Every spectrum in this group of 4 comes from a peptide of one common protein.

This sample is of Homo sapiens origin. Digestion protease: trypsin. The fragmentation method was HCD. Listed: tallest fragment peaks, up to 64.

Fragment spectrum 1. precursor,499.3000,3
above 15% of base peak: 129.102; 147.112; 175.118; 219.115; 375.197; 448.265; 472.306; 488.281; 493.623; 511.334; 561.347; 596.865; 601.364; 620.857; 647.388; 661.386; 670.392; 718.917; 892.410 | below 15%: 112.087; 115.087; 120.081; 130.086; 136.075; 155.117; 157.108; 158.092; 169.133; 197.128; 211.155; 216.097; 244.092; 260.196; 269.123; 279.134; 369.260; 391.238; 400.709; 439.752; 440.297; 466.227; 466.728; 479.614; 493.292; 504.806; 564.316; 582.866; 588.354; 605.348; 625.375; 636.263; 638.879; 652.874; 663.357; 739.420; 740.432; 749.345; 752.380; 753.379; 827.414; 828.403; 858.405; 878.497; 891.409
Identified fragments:
- Imm-R-NH3, 112.087
- b2-NH3++, 120.081
- y1-H2O, 157.108
- y1-NH3, 158.092
- y1, 175.118
- b3, 369.260
- y3, 375.197
- b8-NH3++, 439.752
- b4, 440.297
- b8++, 448.265
- y4, 488.281
- precursor-H2O+++, 493.292
- precursor-NH3+++, 493.623
- b9++, 504.806
- b5, 511.334
- b10++, 561.347
- y10++, 564.316
- b11-NH3++, 588.354
- b11++, 596.865
- y5, 601.364
- y11++, 620.857
- b6, 625.375
- b12-NH3++, 652.874
- b12++, 661.386
- y12++, 670.392
- b7, 739.420
- y6-NH3, 740.432
- b8-NH3, 878.497
Proposed peptide: RVIAANNRILAER
Confidence in the match: 90%

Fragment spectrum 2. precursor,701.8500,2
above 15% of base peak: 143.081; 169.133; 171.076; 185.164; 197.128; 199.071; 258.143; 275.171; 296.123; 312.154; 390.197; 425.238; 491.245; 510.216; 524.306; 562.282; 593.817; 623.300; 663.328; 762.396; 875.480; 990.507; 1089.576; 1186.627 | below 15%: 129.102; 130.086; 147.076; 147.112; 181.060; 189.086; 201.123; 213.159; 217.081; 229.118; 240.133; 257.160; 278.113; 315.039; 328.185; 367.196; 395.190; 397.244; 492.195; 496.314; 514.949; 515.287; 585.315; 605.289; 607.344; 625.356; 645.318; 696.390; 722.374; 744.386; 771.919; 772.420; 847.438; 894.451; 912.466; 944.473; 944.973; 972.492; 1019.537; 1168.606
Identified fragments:
- y1-H2O, 129.102
- y1-NH3, 130.086
- y1, 147.112
- internal-PV-CO, 169.133
- internal-LV-CO, 185.164
- a2, 189.086
- internal-PV, 197.128
- b2-H2O, 199.071
- internal-VT, 201.123
- internal-LV, 213.159
- b2, 217.081
- internal-DL, 229.118
- y2-H2O, 257.160
- y2-NH3, 258.143
- y2, 275.171
- b3-H2O, 296.123
- internal-PVD, 312.154
- internal-VDL, 328.185
- y3, 390.197
- b4-H2O, 395.190
- internal-PVDL, 425.238
- y4, 491.245
- b5-H2O, 510.216
- internal-PVDLV, 524.306
- y5, 562.282
- y11++, 593.817
- b6-H2O, 623.300
- internal-PVDLVT, 625.356
- y6-H2O, 645.318
- y6, 663.328
- b7-H2O, 722.374
- y7-H2O, 744.386
- y7, 762.396
- y8, 875.480
- b9-H2O, 894.451
- b9, 912.466
- y9-H2O, 972.492
- y9, 990.507
- y10, 1089.576
- y11, 1186.627
Proposed peptide: (+42.01)-SSPVDLVTATDQK
Confidence in the match: 90%

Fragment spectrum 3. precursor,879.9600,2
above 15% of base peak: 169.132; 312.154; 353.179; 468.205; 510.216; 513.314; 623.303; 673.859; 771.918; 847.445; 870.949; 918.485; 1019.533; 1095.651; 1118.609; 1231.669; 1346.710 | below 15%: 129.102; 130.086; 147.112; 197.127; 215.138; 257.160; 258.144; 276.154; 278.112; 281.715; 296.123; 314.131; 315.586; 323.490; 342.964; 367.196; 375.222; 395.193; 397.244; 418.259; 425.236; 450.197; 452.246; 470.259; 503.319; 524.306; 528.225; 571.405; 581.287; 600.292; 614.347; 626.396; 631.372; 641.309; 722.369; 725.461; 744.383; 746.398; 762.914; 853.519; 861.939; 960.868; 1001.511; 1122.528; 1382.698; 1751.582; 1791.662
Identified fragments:
- y1-H2O, 129.102
- y1-NH3, 130.086
- y1, 147.112
- internal-PV-CO, 169.132
- internal-PV, 197.127
- internal-QK, 257.160
- y2-H2O, 258.144
- y2, 276.154
- b3-H2O, 296.123
- internal-PVD, 312.154
- b3, 314.131
- y3, 375.222
- b4-H2O, 395.193
- internal-PVDL, 425.236
- y4, 503.319
- b5-H2O, 510.216
- internal-PVDLV, 524.306
- b5, 528.225
- y5-NH3, 614.347
- b6-H2O, 623.303
- y5, 631.372
- b6, 641.309
- y12++, 673.859
- b7-H2O, 722.369
- y6, 746.398
- y14-H2O++, 762.914
- y14++, 771.918
- y7, 847.445
- precursor-H2O++, 870.949
- y8, 918.485
- y9-H2O, 1001.511
- y9, 1019.533
- y10, 1118.609
- y11, 1231.669
- y12, 1346.710
Proposed peptide: (+42.01)-SSPVDLVTATDQKVEK
Confidence in the match: 99%

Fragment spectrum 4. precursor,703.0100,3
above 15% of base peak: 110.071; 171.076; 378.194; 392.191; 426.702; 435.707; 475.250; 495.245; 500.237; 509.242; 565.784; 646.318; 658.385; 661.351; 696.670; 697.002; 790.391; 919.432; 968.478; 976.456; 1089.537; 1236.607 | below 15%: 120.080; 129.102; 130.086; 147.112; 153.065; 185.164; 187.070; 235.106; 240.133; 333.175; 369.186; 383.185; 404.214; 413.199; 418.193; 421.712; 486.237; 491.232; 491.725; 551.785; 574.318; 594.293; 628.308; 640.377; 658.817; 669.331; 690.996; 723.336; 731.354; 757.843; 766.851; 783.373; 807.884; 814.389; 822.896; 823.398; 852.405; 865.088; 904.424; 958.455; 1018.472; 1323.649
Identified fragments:
- Imm-H, 110.071
- Imm-F, 120.080
- y1-H2O, 129.102
- y1-NH3, 130.086
- y1, 147.112
- internal-GE, 187.070
- internal-SF, 235.106
- y3, 333.175
- y4, 404.214
- y5, 475.250
- y6, 574.318
- y7, 661.351
- internal-PSHSFI, 669.331
- precursor-H2O+++, 697.002
- y8, 790.391
- y16-NH3++, 814.389
- y16++, 822.896
- y16++ iso1, 823.398
- b15++, 852.405
- y17++, 904.424
- y9, 919.432
- y10-H2O, 958.455
- y18++, 968.478
- y10, 976.456
- b8, 1018.472
- y11, 1089.537
- y12, 1236.607
- y13, 1323.649
Proposed peptide: (+42.01)-EKYPSHSFIGEESVAAGEK
Confidence in the match: 85%

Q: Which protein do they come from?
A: Inositol monophosphatase 1 (IMPA1, P29218).

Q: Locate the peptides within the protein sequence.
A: SSPVDLVTATDQK (37-49), SSPVDLVTATDQKVEK (37-52), EKYPSHSFIGEESVAAGEK (60-78), RVIAANNRILAER (249-261).

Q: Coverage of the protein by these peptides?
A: They cover 17% of the protein, 48 of its 277 residues.